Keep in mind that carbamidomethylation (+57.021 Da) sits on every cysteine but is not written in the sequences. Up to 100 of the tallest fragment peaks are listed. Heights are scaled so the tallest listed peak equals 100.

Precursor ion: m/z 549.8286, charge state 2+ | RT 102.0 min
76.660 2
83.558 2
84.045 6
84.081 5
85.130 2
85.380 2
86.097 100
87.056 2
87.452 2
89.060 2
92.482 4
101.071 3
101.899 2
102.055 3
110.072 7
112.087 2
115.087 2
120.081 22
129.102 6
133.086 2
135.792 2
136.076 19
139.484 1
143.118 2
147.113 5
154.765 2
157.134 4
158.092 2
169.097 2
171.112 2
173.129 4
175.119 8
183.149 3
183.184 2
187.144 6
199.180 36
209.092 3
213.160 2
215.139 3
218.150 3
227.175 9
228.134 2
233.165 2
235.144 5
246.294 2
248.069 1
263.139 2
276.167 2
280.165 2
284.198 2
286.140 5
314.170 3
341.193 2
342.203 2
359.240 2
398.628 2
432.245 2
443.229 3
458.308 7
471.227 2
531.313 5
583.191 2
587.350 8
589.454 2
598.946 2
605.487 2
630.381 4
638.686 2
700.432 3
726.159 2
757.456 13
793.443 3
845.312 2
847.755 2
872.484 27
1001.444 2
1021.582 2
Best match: LLDGLEVIAR (confidence 0.99)
Chemical formula: C49H87N13O15; Calculated monoisotopic mass: 1097.6445 Da; Mass error: -1.6 ppm; Share of listed intensity explained: 57%; Backbone bonds with an ion: 7 of 9; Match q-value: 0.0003; Organism: Dicentrarchus labrax; Stretches of unproven order: I8-A9
Ions assigned: 84.045 (Imm-E-H2O) | 86.097 (Imm-L/I) | 102.055 (Imm-E) | 112.087 (Imm-R-NH3) | 143.118 (int(GL-CO)) | 158.092 (y1-NH3) | 171.112 (int(GL)) | 175.119 (y1) | 199.180 (a2) | 213.160 (int(VI)) | 227.175 (b2) | 284.198 (int(VIA)) | 286.140 (int(LDG)) | 342.203 (b3) | 359.240 (y3) | 458.308 (y4) | 587.350 (y5) | 700.432 (y6) | 757.456 (y7) | 872.484 (y8)

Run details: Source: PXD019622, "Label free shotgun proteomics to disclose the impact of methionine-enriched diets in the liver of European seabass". Taxon: Dicentrarchus labrax. European seabass juveniles were fed plant-based diets with four dietary methionine levels (0.77%, 1%, 1.36% and 1.66% w/w; 1% is the reference diet) for 85 days in triplicate tanks. Liver proteomes of three fish per tank (nine per diet) were compared by label-free shotgun proteomics to assess the hepatic response to methionine supplementation. Sample conditions: material: liver; time: 85 days of feeding. Enzyme: trypsin. The data come from Q Exactive.